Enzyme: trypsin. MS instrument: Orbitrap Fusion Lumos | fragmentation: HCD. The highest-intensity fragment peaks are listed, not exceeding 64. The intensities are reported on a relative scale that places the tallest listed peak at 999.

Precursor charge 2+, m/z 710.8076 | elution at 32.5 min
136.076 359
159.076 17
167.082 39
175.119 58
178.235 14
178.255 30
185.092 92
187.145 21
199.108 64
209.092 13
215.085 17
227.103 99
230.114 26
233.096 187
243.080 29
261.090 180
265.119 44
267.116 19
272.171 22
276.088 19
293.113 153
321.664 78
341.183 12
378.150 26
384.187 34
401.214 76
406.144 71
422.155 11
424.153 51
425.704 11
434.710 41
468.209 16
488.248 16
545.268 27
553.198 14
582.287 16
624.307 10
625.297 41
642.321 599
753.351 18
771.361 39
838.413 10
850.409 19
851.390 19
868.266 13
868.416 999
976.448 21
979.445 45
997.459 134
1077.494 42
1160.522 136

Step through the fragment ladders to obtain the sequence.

Neutral mass 1419.601 Da (precursor m/z 710.8076, 2+).

y ions in order from the C-terminus, measured from water plus a proton (19.018):
y1 175.119: +156.101 = R
y3 401.214: +226.095 = maybe E + P; order not shown
y4 488.248: +87.034 = S
y5 545.268: +57.020 = G
y6 642.321: +97.053 = P
y7 771.361: +129.040 = E
y8 868.416: +97.055 = P
y9 997.459: +129.043 = E
y10 1160.522: +163.063 = Y
The gap from the last y ion to the whole peptide (MH+) is 260.09, which corresponds to maybe E + M; order not shown

Series: b; read from: N-terminus; start: a proton (1.007):
b2 261.090: +260.083 = maybe E + M; order not shown
b3 424.153: +163.063 = Y
b4 553.198: +129.045 = E

Reading, N- to C-terminus: <260.083>YEPEPGS<226.095>R (unresolved stretches are given as masses).

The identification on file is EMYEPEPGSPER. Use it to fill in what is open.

- EM: calculated 260.083, observed 260.083
- PE: calculated 226.095, observed 226.095
Calculated mass 1419.598 Da; observed 1419.601 Da.

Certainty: 0.99
Peak assignments:
868.416,y8
642.321,y6
136.076,imm Y
233.096,a2
261.090,b2
293.113,int. YE
1160.522,y10
997.459,y9
227.103,int. EP
185.092,int. SP
321.664,y6++
401.214,y3
406.144,b3-H2O
199.108,int. EP-CO
175.119,y1
424.153,b3
979.445,y9-H2O
265.119,int. YE-CO
625.297,y6-NH3
434.710,y8++
771.361,y7
167.082,int. SP-H2O
384.187,y3-NH3
243.080,b2-H2O
545.268,y5
850.409,y8-H2O
851.390,y8-NH3
753.351,y7-H2O
488.248,y4
468.209,int. PEPGS
553.198,b4
209.092,int. EP-H2O
425.704,y8-H2O++
624.307,y6-H2O